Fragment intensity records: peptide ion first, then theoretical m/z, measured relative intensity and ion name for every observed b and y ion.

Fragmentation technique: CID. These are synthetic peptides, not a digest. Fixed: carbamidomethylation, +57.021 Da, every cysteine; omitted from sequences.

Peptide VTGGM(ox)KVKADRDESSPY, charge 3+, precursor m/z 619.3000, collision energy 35
• 201.1234; 4 [b2]
• 279.1339; 35 [y2]
• 366.1660; 3 [y3]
• 502.2657; 4 [b10++]
• 520.2200; 4 [y9++]
• 580.3162; 7 [b11++]
• 582.2406; 2 [y5]
• 584.2675; 7 [y10++]
• 590.2966; 10 [b6]
• 637.8297; 7 [b12++]
• 689.3651; 8 [b7]
• 697.2675; 1 [y6]
• 702.3510; 3 [b13++]
• 745.8670; 11 [b14++]
• 771.3669; 15 [y13++]
• 789.3831; 67 [b15++]
• 799.8776; 3 [y14++]
• 828.3883; 100 [y15++]
• 837.9094; 1 [b16++]
• 853.3687; 3 [y7]
• 878.9122; 29 [y16++]
• 968.3956; 1 [y8]
• 1039.4327; 2 [y9]

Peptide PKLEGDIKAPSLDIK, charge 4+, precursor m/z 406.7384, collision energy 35
• 130.6021; 1 [y2++]
• 147.1128; 2 [y1]
• 260.1969; 25 [y2]
• 318.1869; 3 [b9+++]
• 320.6687; 5 [b6++]
• 336.7000; 5 [y6++]
• 350.5378; 2 [b10+++]
• 372.2185; 2 [y7++]
• 375.2238; 3 [y3]
• 377.2107; 2 [b7++]
• 379.5485; 2 [b11+++]
• 417.2432; 1 [b12+++]
• 441.2582; 3 [b8++]
• 455.5855; 100 [b13+++]
• 468.2816; 2 [b4]
• 476.7767; 4 [b9++]
• 488.3079; 3 [y4]
• 492.8080; 3 [y9++]
• 493.2802; 2 [b14+++]
• 509.6311; 1 [y14+++]
• 525.3031; 2 [b5]
• 568.8192; 7 [b11++]
• 575.3399; 1 [y5]
• 578.8323; 1 [y11++]
• 625.3611; 8 [b12++]
• 640.3301; 2 [b6]
• 672.3926; 1 [y6]
• 682.8746; 4 [b13++]
• 753.4141; 2 [b7]

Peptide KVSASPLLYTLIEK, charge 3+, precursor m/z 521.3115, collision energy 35
• 228.1707; 1 [b2]
• 276.1554; 9 [y2]
• 285.6659; 10 [b6++]
• 302.1892; 2 [y5++]
• 342.2080; 17 [b7++]
• 383.7209; 39 [y6++]
• 386.2398; 10 [b4]
• 389.2395; 19 [y3]
• 398.7500; 47 [b8++]
• 440.2629; 39 [y7++]
• 473.2718; 12 [b5]
• 480.2816; 15 [b9++]
• 496.8050; 4 [y8++]
• 502.3235; 40 [y4]
• 530.8055; 7 [b10++]
• 545.3314; 4 [y9++]
• 570.3246; 11 [b6]
• 587.3475; 14 [b11++]
• 588.8474; 5 [y10++]
• 603.3712; 38 [y5]
• 643.8896; 6 [b12++]
• 667.8820; 2 [y12++]
• 683.4086; 80 [b7]
• 708.4109; 17 [b13++]
• 717.4161; 5 [y13++]
• 766.4345; 100 [y6]
• 796.4927; 26 [b8]
• 879.5186; 22 [y7]
• 959.5560; 1 [b9]
• 992.6027; 1 [y8]

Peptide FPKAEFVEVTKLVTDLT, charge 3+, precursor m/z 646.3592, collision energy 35
• 233.1496; 1 [y2]
• 449.2242; 9 [y4]
• 474.7449; 2 [b8++]
• 524.2791; 6 [b9++]
• 548.2926; 2 [y5]
• 574.8030; 4 [b10++]
• 695.3925; 9 [b12++]
• 720.3715; 1 [b6]
• 744.9267; 67 [b13++]
• 789.4716; 1 [y7]
• 795.4505; 18 [b14++]
• 819.4399; 3 [b7]
• 852.9640; 53 [b15++]
• 890.5193; 2 [y8]
• 909.5060; 100 [b16++]
• 948.4825; 3 [b8]
• 1047.5509; 2 [b9]
• 1148.5986; 1 [b10]

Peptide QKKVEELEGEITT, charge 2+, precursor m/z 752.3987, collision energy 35
• 221.1132; 2 [y2]
• 257.1608; 1 [b2]
• 334.1973; 2 [y3]
• 371.7083; 1 [b6++]
• 385.2558; 3 [b3]
• 428.2504; 1 [b7++]
• 484.3242; 14 [b4]
• 492.7717; 3 [b8++]
• 520.2613; 3 [y5]
• 521.2824; 4 [b9++]
• 585.8037; 24 [b10++]
• 613.3668; 16 [b5]
• 624.3219; 5 [y11++]
• 642.3457; 100 [b11++]
• 649.3039; 7 [y6]
• 688.3694; 6 [y12++]
• 692.8696; 98 [b12++]
• 742.4094; 15 [b6]
• 762.3880; 6 [y7]
• 855.4935; 30 [b7]
• 891.4305; 6 [y8]
• 984.5360; 38 [b8]
• 1020.4731; 3 [y9]
• 1041.5575; 6 [b9]
• 1119.5416; 1 [y10]
• 1170.6001; 22 [b10]
• 1247.6366; 4 [y11]
• 1283.6842; 22 [b11]

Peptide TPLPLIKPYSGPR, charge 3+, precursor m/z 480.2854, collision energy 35
• 199.1077; 5 [b2]
• 312.1918; 18 [b3]
• 329.1932; 2 [y3]
• 338.6743; 10 [y6++]
• 402.7218; 5 [y7++]
• 409.2445; 2 [b4]
• 416.2252; 3 [y4]
• 430.7838; 2 [b8++]
• 459.2638; 6 [y8++]
• 512.3155; 1 [b9++]
• 515.8058; 9 [y9++]
• 522.3286; 1 [b5]
• 555.8315; 2 [b10++]
• 564.3322; 100 [y10++]
• 579.2885; 4 [y5]
• 584.3422; 1 [b11++]
• 620.8743; 45 [y11++]
• 635.4127; 5 [b6]
• 669.4006; 13 [y12++]
• 676.3413; 12 [y6]
• 763.5076; 1 [b7]
• 804.4363; 2 [y7]

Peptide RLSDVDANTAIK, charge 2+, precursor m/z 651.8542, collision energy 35
• 260.1969; 18 [y2]
• 270.1924; 3 [b2]
• 331.2340; 10 [y3]
• 357.2245; 3 [b3]
• 379.1956; 4 [b7++]
• 432.2816; 7 [y4]
• 436.2170; 4 [b8++]
• 472.2514; 89 [b4]
• 486.7409; 53 [b9++]
• 522.2595; 4 [b10++]
• 546.3246; 4 [y5]
• 571.3198; 14 [b5]
• 578.8015; 3 [b11++]
• 617.3617; 78 [y6]
• 686.3468; 100 [b6]
• 732.3887; 5 [y7]
• 757.3839; 22 [b7]
• 831.4570; 63 [y8]
• 871.4268; 22 [b8]
• 946.4840; 3 [y9]
• 972.4745; 14 [b9]
• 1033.5160; 4 [y10]
• 1043.5116; 88 [b10]
• 1146.6001; 5 [y11]
• 1156.5957; 62 [b11]

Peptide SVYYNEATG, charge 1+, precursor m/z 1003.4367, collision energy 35
• 491.2096; 10 [y5]
• 513.2344; 1 [b4]
• 627.2773; 10 [b5]
• 654.2729; 21 [y6]
• 756.3199; 51 [b6]
• 817.3363; 52 [y7]
• 827.3570; 53 [b7]
• 928.4047; 100 [b8]

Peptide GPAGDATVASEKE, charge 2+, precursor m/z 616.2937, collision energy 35
• 226.1186; 12 [b3]
• 276.1554; 17 [y2]
• 283.1401; 5 [b4]
• 382.1953; 2 [y7++]
• 398.1670; 34 [b5]
• 405.1980; 12 [y3]
• 469.2041; 16 [b6]
• 475.2273; 2 [y9++]
• 492.2300; 62 [y4]
• 539.2566; 3 [y11++]
• 542.7671; 9 [b12++]
• 563.2672; 100 [y5]
• 570.2518; 16 [b7]
• 587.7830; 32 [y12++]
• 662.3356; 38 [y6]
• 669.3203; 24 [b8]
• 740.3574; 24 [b9]
• 763.3832; 54 [y7]
• 827.3893; 12 [b10]
• 834.4203; 76 [y8]
• 949.4473; 30 [y9]
• 956.4319; 31 [b11]
• 1006.4688; 69 [y10]
• 1077.5059; 39 [y11]
• 1084.5270; 12 [b12]

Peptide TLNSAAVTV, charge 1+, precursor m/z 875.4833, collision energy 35
• 329.1819; 5 [b3]
• 460.2766; 2 [y5]
• 487.2511; 10 [b5]
• 547.3086; 4 [y6]
• 558.2882; 28 [b6]
• 657.3566; 100 [b7]
• 661.3515; 7 [y7]
• 758.4043; 56 [b8]